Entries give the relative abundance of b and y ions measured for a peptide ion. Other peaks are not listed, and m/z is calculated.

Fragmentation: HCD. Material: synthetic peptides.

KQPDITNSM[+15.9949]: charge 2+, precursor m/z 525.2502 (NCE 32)
166.053 [0.99] "y1" / 253.085 [1.00] "y2" / 257.161 [0.31] "b2" / 342.190 [0.02] "b6^2" / 354.214 [0.02] "b3"
367.128 [0.14] "y3" / 442.727 [0.03] "b8^2" / 468.176 [0.18] "y4" / 469.241 [0.12] "b4" / 581.260 [0.03] "y5"
582.325 [0.24] "b5" / 683.372 [0.13] "b6" / 793.340 [0.22] "y7" / 797.415 [0.23] "b7" / 884.447 [0.12] "b8"

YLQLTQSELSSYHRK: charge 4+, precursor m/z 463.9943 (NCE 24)
147.113 [0.02] "y1" / 277.155 [0.11] "b2" / 302.172 [0.01] "y4^2" / 303.214 [0.02] "y2" / 345.688 [0.02] "y5^2"
369.524 [0.05] "y9^3" / 389.204 [0.15] "y6^2" / 405.213 [0.29] "b3" / 412.211 [0.03] "y10^3" / 440.273 [0.04] "y3"
445.746 [0.34] "y7^2" / 445.893 [0.02] "y11^3" / 510.267 [0.25] "y8^2" / 518.297 [0.13] "b4" / 553.783 [1.00] "y9^2"
603.336 [0.04] "y4" / 617.812 [0.28] "y10^2" / 619.345 [0.05] "b5" / 668.336 [0.06] "y11^2" / 690.368 [0.04] "y5"
724.878 [0.02] "y12^2" / 747.404 [0.02] "b6" / 777.400 [0.09] "y6" / 890.484 [0.04] "y7"

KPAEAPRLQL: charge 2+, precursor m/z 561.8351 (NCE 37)
132.102 [0.01] "y1" / 226.155 [0.06] "b2" / 297.192 [0.02] "b3" / 496.288 [0.04] "b9^2" / 497.272 [0.03] "b5"
497.788 [0.11] "y9^2" / 529.346 [0.01] "y4" / 626.398 [0.28] "y5" / 697.436 [0.36] "y6" / 826.478 [0.40] "y7"
897.515 [0.67] "y8" / 994.568 [1.00] "y9"

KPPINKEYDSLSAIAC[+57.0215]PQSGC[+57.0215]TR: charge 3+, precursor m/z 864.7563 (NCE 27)
175.119 [0.06] "y1" / 226.155 [0.11] "b2" / 403.185 [0.23] "y7^2" / 436.292 [0.05] "b4" / 483.200 [0.21] "y8^2"
493.219 [0.05] "y4" / 543.285 [0.03] "b9^2" / 580.251 [0.13] "y5" / 643.343 [0.03] "b11^2" / 686.859 [0.11] "b12^2"
708.309 [0.06] "y6" / 722.378 [0.37] "b13^2" / 778.920 [0.13] "b14^2" / 805.362 [1.00] "y7" / 814.438 [0.11] "b15^2"
894.453 [0.05] "b16^2" / 965.393 [0.61] "y8" / 1036.430 [0.82] "y9" / 1085.563 [0.06] "b9" / 1149.514 [0.23] "y10"
1172.595 [0.03] "b10" / 1184.057 [0.03] "y21^2" / 1220.551 [0.08] "y11" / 1232.583 [0.08] "y22^2" / 1285.679 [0.06] "b11"
1307.583 [0.15] "y12" / 1556.832 [0.03] "b14" / 1627.869 [0.03] "b15"

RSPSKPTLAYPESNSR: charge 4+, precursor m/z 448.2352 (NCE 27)
175.119 [0.03] "y1" / 232.117 [0.04] "y4^2" / 244.140 [0.05] "b2" / 262.151 [0.06] "y2" / 345.164 [0.77] "y6^2"
376.194 [0.14] "y3" / 377.714 [0.03] "b7^2" / 400.224 [0.01] "b11^3" / 426.696 [0.03] "y7^2" / 428.225 [0.07] "b4"
434.256 [0.14] "b8^2" / 463.226 [1.00] "y4" / 469.775 [0.67] "b9^2" / 472.249 [0.02] "b13^3" / 551.306 [0.94] "b10^2"
556.320 [0.13] "b5" / 592.269 [0.37] "y5" / 664.354 [0.07] "b12^2" / 689.321 [0.50] "y6"

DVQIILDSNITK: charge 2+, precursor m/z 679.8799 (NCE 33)
147.113 [0.09] "y1" / 215.103 [0.42] "b2" / 248.160 [0.18] "y2" / 343.161 [1.00] "b3" / 361.245 [0.06] "y3"
456.245 [0.31] "b4" / 475.287 [0.08] "y4" / 562.320 [0.28] "y5" / 569.329 [0.05] "b5" / 677.346 [0.38] "y6"
682.413 [0.01] "b6" / 790.430 [0.57] "y7" / 903.515 [0.65] "y8" / 1016.599 [0.31] "y9" / 1144.657 [0.04] "y10"

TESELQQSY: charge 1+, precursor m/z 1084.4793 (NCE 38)
182.081 [0.30] "y1" / 231.098 [1.00] "b2" / 269.113 [0.29] "y2" / 318.130 [0.44] "b3" / 397.172 [0.03] "y3"
447.172 [0.33] "b4" / 560.256 [0.09] "b5" / 688.315 [0.01] "b6"

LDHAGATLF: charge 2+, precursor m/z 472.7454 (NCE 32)
166.086 [1.00] "y1" / 279.170 [0.11] "y2" / 366.177 [0.17] "b3" / 437.214 [0.17] "b4" / 494.236 [0.08] "b5"
565.273 [0.21] "b6" / 666.321 [0.35] "b7" / 779.405 [0.09] "b8"